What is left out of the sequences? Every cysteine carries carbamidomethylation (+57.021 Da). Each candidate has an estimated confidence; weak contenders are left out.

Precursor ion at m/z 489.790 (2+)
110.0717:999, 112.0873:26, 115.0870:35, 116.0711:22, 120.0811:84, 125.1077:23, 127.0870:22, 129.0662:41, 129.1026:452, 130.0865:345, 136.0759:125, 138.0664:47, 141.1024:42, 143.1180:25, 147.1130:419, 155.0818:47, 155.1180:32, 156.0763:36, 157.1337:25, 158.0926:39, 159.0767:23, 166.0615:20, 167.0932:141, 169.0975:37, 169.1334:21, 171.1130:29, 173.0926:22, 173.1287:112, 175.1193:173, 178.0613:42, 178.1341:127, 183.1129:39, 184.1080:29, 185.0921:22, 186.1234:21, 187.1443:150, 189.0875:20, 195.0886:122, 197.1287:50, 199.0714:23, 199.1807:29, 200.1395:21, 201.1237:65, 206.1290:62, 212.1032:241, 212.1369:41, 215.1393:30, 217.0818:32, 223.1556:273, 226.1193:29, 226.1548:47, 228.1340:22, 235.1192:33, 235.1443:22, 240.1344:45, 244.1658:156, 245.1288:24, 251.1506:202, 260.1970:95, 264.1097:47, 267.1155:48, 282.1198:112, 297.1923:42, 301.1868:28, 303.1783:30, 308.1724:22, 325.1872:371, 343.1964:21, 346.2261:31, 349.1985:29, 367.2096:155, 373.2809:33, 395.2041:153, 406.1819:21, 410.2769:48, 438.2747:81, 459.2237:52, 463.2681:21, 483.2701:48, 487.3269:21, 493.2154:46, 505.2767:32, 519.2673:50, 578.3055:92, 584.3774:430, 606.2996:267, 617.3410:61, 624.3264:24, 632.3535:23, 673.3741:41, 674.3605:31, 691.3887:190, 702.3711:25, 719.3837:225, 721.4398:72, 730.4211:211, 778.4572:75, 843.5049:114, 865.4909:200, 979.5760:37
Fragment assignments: 147.1130 is y1; 260.1970 is y2; 373.2809 is y3; 487.3269 is y4; 244.1658 is y4 2+; 584.3774 is y5; 721.4398 is y6; 778.4572 is y7; 865.4909 is y8; 201.1237 is b2; 395.2041 is b4; 606.2996 is b6; 719.3837 is b7; 129.1026 is y1-H2O; 130.0865 is y1-NH3; 183.1129 is b2-H2O; 240.1344 is b3-H2O; 173.1287 is a2; 367.2096 is a4; 578.3055 is a6; 691.3887 is a7; 167.0932 is internal GH-CO; 184.1080 is internal PN-CO; 195.0886 is internal GH; 200.1395 is internal NI-CO; 212.1032 is internal PN; 228.1340 is internal NI; 235.1192 is internal HP; 264.1097 is internal SGH-H2O; 282.1198 is internal SGH; 325.1872 is internal PNI; 406.1819 is internal GHPN; 438.2747 is internal PNII; 110.0717 is H immonium
Proposed peptides: {"LSGHPNIIK": "99%"}
Intensity explained: 64% | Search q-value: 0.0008

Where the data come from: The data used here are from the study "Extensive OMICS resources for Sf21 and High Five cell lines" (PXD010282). Organisms in this study: Spodoptera frugiperda and Trichoplusia ni. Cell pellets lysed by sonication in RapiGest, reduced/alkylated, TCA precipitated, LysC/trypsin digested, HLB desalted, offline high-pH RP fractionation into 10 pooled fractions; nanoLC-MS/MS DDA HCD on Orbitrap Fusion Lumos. Sample details: strain: Sf21; material: cells; extract: tryptic peptides, high pH reversed-phase prefractionated; method: MaxQuant Andromeda peak list, HCD FTMS. Enzyme used for proteolysis: trypsin. Where isotope peaks gave a fragment's charge, it was converted to its singly charged m/z.